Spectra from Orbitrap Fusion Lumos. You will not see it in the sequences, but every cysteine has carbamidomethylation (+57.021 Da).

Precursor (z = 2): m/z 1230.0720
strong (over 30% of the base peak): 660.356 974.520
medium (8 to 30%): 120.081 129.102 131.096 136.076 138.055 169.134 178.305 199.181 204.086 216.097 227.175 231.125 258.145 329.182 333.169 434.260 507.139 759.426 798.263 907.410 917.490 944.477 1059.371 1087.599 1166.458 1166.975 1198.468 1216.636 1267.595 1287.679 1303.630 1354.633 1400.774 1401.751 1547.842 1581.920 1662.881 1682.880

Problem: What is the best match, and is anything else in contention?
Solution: M(+15.99)DDEYQNFLAELGGTVPESSLK
Reliability: 99%
Could also be: -

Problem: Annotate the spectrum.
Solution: 120.08 = immonium F, 129.10 = y1-H2O, 136.08 = immonium Y, 216.10 = int. GGT, 258.15 = int. GTV, 329.18 = int. LGGT, 434.26 = y4, 507.14 = b4, 660.36 = y6, 759.43 = y7, 798.26 = b6, 917.49 = y9, 974.52 = y10, 1059.37 = b8, 1087.60 = y11, 1216.64 = y12, 1287.68 = y13, 1400.77 = y14, 1547.84 = y15

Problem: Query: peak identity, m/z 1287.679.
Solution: For m/z 1287.679, the assignment is y13: the last 13 residues (AELGGTVPESSLK), charge 1+.